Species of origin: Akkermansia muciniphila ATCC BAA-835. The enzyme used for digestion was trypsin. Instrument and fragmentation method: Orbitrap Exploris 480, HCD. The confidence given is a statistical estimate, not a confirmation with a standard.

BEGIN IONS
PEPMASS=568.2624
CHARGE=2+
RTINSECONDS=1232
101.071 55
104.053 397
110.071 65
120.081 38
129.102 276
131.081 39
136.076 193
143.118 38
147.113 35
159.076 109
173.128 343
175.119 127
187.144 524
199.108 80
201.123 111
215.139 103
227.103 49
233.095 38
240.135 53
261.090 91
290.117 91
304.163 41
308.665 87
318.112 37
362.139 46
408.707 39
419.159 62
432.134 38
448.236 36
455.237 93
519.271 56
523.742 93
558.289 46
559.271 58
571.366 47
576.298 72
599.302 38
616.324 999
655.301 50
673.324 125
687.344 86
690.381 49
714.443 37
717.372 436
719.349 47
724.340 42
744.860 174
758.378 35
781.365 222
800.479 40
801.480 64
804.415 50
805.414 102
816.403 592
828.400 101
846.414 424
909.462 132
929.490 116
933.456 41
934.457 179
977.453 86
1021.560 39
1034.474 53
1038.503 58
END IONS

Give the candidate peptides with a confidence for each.
TGMETPACGLR, 90%

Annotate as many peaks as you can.
y1 175.12 | y4 448.24 | y5 519.27 | y6 616.32 | y6²⁺ 308.67 | y7 717.37 | y8 846.41 | y9 977.45 | y10 1034.47 | b2 159.08 | b3 290.12 | b4 419.16 | y6-NH3 599.30 | y8-H2O 828.40 | a2 131.08 | int GME 318.11 | int MET 362.14 | immonium M 104.05

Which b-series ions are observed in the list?
b2, b3 and b4.

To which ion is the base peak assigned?
m/z 616.324 is assigned as y6, that is, the last 6 residues (PACGLR), charge 1+.

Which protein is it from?
NADH-quinone oxidoreductase subunit J (Amuc_1608, B2ULY4), residues 148 to 158.